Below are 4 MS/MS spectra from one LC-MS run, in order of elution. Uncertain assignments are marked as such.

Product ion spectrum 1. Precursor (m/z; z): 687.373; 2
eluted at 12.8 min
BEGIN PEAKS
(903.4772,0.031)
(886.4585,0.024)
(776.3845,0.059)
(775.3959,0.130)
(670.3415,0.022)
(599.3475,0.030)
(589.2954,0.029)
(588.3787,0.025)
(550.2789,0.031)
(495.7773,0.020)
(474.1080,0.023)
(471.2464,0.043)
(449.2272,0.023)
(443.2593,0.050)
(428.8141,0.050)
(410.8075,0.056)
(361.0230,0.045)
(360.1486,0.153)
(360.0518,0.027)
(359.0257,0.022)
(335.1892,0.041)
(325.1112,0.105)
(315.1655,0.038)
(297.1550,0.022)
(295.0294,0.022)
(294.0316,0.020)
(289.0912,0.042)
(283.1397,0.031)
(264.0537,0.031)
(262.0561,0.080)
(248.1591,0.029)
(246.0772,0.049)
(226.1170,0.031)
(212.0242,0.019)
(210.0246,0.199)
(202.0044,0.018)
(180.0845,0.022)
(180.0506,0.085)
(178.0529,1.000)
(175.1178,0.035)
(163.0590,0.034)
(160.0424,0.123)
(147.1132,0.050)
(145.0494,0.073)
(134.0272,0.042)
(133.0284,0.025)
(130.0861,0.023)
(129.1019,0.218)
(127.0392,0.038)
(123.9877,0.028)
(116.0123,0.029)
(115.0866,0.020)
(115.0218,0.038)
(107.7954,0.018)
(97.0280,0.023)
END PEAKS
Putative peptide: KADGVKPQTNSTK [0.90]
Peak identities: 129.1019 = y1-H2O; 130.0861 = y1-NH3; 147.1132 = y1; 248.1591 = y2; 297.1550 = b3-H2O; 315.1655 = b3; 335.1892 = y3; 443.2593 = a5; 449.2272 = y4; 471.2464 = b5; 550.2789 = y5; 599.3475 = b6; 775.3959 = y7; 886.4585 = y8-NH3; 903.4772 = y8

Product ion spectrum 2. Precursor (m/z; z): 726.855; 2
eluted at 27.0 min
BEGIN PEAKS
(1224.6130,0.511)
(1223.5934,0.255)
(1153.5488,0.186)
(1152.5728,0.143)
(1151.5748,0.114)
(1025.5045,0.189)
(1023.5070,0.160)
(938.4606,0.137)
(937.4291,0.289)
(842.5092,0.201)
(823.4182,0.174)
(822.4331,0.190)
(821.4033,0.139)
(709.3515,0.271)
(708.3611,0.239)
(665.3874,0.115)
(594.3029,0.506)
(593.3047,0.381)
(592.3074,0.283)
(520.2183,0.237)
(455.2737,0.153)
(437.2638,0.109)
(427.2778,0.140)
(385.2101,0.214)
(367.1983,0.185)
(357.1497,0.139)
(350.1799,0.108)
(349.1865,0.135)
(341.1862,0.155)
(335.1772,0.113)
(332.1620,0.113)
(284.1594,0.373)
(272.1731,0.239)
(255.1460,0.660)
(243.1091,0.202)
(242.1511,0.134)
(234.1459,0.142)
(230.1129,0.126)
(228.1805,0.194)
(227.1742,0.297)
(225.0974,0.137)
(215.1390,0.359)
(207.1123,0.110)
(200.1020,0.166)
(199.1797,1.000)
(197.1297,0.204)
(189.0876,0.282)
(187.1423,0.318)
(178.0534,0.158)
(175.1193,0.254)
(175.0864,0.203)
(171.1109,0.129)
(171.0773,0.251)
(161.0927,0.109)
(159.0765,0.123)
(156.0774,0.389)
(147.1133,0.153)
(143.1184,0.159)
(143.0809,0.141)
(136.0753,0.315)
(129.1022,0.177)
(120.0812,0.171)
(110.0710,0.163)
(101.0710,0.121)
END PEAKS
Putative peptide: not identified

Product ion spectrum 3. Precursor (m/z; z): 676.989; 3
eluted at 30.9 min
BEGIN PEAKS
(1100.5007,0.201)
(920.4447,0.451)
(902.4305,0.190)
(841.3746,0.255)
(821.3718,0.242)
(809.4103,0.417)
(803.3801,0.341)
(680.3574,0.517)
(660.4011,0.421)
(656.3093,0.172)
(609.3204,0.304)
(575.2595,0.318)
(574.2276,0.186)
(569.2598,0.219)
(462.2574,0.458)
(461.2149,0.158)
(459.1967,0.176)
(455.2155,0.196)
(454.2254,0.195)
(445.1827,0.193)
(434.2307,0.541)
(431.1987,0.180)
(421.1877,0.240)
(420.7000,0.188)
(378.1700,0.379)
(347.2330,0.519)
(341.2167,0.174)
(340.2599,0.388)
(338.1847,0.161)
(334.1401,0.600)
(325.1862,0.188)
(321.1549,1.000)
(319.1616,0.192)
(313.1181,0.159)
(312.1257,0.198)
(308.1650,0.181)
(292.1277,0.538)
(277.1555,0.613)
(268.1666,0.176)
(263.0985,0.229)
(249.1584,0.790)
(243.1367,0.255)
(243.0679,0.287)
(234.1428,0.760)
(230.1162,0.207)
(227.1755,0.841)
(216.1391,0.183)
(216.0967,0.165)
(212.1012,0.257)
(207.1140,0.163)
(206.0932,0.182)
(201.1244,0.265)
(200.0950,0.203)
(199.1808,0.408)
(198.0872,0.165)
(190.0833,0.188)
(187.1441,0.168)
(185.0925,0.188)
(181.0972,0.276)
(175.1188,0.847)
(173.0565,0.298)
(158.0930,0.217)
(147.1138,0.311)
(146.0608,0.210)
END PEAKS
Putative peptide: QTIENSQGAYQEAFDISK [0.90]
Peak identities: 147.1138 = y1; 212.1012 = b2-H2O; 216.1391 = y2-H2O; 230.1162 = b2; 234.1428 = y2; 325.1862 = b3-H2O; 334.1401 = int AFD; 347.2330 = y3; 454.2254 = b4-H2O; 455.2155 = b4-NH3; 462.2574 = y4; 569.2598 = b5-NH3; 609.3204 = y5; 680.3574 = y6; 809.4103 = y7; 841.3746 = b8-NH3; 920.4447 = y8-NH3

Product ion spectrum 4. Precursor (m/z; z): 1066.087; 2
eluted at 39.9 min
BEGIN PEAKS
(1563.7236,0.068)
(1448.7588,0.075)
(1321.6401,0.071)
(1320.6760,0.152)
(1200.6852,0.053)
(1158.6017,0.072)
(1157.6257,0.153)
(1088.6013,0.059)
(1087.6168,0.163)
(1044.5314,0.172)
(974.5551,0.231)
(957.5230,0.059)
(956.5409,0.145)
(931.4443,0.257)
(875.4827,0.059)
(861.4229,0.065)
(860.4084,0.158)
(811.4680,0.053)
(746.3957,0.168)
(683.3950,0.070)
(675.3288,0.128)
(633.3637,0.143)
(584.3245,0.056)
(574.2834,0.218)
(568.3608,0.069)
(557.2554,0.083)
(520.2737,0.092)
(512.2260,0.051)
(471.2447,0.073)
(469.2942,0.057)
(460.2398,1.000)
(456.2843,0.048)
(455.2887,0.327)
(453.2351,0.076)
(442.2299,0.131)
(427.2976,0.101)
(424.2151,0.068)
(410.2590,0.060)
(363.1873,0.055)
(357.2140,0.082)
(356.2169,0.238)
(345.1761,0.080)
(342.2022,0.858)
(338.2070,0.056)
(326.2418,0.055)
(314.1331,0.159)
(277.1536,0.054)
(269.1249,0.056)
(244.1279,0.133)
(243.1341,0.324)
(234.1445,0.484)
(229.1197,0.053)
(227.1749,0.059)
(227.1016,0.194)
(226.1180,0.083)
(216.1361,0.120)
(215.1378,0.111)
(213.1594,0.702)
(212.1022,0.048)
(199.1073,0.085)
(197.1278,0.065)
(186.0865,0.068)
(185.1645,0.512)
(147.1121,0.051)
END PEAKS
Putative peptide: VLELLDKYLIASATNPENK [0.99]
Peak identities: 147.1121 = y1; 185.1645 = a2; 199.1073 = int PE-CO; 212.1022 = int NP; 213.1594 = b2; 215.1378 = int LE-CO; 227.1016 = int PE; 227.1749 = int LL; 229.1197 = int LD; 243.1341 = int LE; 244.1279 = y2-NH3; 277.1536 = int YL; 338.2070 = int LEL-H2O; 342.2022 = b3; 356.2169 = int LEL; 357.2140 = int LDK; 455.2887 = b4; 471.2447 = int ELLD; 520.2737 = int LDKY; 683.3950 = b6; 860.4084 = y8; 931.4443 = y9; 956.5409 = b8-H2O; 957.5230 = b8-NH3; 974.5551 = b8; 1044.5314 = y10; 1157.6257 = y11; 1320.6760 = y12; 1448.7588 = y13

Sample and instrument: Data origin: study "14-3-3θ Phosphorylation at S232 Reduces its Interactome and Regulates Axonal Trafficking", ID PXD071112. Organism of origin: Mus musculus. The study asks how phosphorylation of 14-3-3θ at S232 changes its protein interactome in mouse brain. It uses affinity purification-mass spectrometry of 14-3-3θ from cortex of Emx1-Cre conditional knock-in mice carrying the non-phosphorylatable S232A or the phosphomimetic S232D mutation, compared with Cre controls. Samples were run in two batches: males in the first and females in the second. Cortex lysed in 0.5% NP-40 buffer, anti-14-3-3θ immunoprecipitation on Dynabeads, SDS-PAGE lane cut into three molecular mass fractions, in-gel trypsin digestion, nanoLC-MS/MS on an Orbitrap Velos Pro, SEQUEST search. Conditions of this sample: material: cerebral cortex; genotype: Cre control; sex: male; time: 3 months of age; extract: anti-14-3-3θ immunoprecipitation. The proteins underwent trypsin digestion. MS2 spectra: HCD, acquired on LTQ Orbitrap Velos.